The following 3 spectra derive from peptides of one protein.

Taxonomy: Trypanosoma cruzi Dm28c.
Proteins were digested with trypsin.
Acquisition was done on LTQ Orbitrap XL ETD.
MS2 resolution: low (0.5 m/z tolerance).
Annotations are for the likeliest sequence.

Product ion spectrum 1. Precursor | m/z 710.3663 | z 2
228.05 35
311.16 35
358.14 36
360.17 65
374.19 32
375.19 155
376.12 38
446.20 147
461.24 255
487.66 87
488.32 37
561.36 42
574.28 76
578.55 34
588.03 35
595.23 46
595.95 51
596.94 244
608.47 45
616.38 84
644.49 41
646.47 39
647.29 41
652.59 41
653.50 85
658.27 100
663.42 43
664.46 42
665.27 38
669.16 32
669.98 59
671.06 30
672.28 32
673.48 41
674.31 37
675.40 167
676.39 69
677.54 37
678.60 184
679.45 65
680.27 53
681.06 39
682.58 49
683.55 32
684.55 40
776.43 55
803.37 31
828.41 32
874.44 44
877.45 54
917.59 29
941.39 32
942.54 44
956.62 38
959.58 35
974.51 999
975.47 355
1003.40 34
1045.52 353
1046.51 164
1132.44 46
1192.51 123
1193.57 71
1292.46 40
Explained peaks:
mz,ion
974.51,y9
975.47,y9 iso1
1045.52,y10
461.24,y4
596.94,y11^2+
675.40,y6
1046.51,b10
375.19,b3
446.20,b4
1192.51,y11
658.27,y6-17
487.66,y9^2+
653.50,y12^2+
616.38,a6
574.28,y5
1193.57,y11 iso1
676.39,y6 iso1
776.43,y7
877.45,y8
942.54,b9-17
376.12,b3 iso1
358.14,b3-17
228.05,b2
959.58,b9
941.39,b9-18
828.41,b8-18
374.19,y3
Best candidate: NLM(ox)APTTTISAQR
P(correct): 99%

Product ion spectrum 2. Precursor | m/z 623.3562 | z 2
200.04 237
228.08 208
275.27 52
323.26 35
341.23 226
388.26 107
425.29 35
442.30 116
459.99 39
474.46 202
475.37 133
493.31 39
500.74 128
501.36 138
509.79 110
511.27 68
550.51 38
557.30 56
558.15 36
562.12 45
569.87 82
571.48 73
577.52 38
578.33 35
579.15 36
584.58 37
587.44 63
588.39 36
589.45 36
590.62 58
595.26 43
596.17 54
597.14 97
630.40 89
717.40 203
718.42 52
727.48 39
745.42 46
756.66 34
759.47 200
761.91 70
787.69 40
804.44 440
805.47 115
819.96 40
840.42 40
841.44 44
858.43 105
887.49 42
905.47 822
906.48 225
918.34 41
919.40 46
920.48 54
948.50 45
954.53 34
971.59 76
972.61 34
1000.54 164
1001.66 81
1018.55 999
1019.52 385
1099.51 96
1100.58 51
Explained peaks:
mz,ion
1018.55,y9
905.47,y8
804.44,y7
1019.52,y9 iso1
200.04,a2
341.23,b3
906.48,y8 iso1
228.08,b2
717.40,y6
1000.54,y9-18
501.36,y4
500.74,y9-18^2+
442.30,b4
805.47,y7 iso1
509.79,y9^2+
388.26,y3
858.43,b8
1099.51,b10
630.40,y5
1001.66,y9-18 iso1
971.59,b9
511.27,b5-18
718.42,y6 iso1
275.27,y2
1100.58,b10 iso1
745.42,b7
841.44,b8-17
887.49,y8-18
840.42,b8-18
727.48,b7-18
425.29,b4-17
323.26,b3-18
954.53,b9-17
972.61,b9 iso1
Best candidate: NILTSSEILQK
P(correct): 99%

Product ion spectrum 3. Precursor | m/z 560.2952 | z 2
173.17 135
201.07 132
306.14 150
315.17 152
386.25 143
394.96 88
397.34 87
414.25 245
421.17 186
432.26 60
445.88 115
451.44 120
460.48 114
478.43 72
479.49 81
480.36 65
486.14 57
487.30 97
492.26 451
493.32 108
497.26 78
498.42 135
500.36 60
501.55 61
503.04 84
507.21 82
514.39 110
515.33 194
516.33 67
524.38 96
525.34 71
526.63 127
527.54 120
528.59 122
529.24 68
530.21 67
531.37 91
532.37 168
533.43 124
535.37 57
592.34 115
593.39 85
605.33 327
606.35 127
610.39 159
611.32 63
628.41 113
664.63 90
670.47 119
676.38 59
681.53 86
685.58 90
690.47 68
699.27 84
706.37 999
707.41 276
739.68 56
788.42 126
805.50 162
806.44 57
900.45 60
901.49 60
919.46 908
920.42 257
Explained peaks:
mz,ion
706.37,y6
919.46,y8
492.26,y4
605.33,y5
707.41,y6 iso1
920.42,y8 iso1
414.25,b4
515.33,b5
421.17,y3
805.50,y7
610.39,b6-18
315.17,b3
306.14,y2
386.25,a4
173.17,a2
201.07,b2
606.35,y5 iso1
788.42,y7-17
460.48,y8^2+
628.41,b6
493.32,y4 iso1
487.30,a5
699.27,b7
497.26,b5-18
516.33,b5 iso1
806.44,y7 iso1
Best candidate: TVNVTLADMR
P(correct): 99%

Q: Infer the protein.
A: Uncharacterized protein (TCDM_08062, V5D922).

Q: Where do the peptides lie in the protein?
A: NILTSSEILQK (237-247), NLMAPTTTISAQR (645-657), TVNVTLADMR (776-785).

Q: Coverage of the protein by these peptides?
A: In residues: 34 of 955, or 4%.